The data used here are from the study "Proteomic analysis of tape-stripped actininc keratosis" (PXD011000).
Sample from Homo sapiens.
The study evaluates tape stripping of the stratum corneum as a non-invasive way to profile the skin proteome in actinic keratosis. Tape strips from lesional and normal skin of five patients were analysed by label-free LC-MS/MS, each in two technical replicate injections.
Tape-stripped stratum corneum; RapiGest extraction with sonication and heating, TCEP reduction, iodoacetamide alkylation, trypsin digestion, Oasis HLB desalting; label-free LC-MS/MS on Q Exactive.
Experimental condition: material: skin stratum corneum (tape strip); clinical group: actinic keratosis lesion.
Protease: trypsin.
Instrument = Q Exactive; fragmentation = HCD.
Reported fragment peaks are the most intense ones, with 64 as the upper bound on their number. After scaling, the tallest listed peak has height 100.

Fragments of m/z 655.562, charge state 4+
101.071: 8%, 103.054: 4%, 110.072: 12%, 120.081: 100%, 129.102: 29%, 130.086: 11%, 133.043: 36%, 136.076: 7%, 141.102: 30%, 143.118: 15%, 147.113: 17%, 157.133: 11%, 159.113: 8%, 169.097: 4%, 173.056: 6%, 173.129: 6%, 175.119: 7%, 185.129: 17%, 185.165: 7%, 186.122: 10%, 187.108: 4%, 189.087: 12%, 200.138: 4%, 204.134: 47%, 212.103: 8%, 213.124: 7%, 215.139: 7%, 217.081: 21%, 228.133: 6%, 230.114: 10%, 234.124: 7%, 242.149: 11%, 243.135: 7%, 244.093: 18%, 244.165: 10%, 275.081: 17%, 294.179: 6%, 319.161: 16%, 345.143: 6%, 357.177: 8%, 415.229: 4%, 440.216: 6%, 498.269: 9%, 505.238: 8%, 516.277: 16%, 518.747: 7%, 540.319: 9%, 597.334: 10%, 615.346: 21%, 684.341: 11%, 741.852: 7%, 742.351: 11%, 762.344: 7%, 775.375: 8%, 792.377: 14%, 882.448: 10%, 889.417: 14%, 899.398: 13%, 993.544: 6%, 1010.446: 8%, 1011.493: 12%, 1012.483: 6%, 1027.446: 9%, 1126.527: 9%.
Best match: [Carbamidomethyl]-KTQTVC[Carbamidomethyl]NFTDGALVQHQEWDGK, 85%
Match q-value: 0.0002
Species: Homo sapiens
Identified fragments: 147.113 -> y1; 204.134 -> y2; 319.161 -> y3; 505.238 -> y4; 762.344 -> y6; 899.398 -> y7; 1126.527 -> y9; 684.341 -> y12++; 741.852 -> y13++; 792.377 -> y14++; 186.122 -> b1; 415.229 -> b3; 516.277 -> b4; 615.346 -> b5; 775.375 -> b6; 889.417 -> b7; 518.747 -> b8++; 129.102 -> y1-H2O; 130.086 -> y1-NH3; 187.108 -> y2-NH3; 498.269 -> b4-H2O; 597.334 -> b5-H2O; 157.133 -> int(AL-CO); 173.056 -> int(DG); 185.129 -> int(AL); 189.087 -> int(TD-CO); 200.138 -> int(VQ-CO); 212.103 -> int(TQ-H2O); 217.081 -> int(TD); 228.133 -> int(VQ); 230.114 -> int(TQ); 242.149 -> int(GAL); 244.093 -> int(DGA); 275.081 -> int(C[Carbamidomethyl]N); 345.143 -> int(TDGA); 357.177 -> int(DGAL); 101.071 -> imm(Q); 110.072 -> imm(H); 120.081 -> imm(F); 133.043 -> imm(C(cam)); 742.351 -> y13++ iso1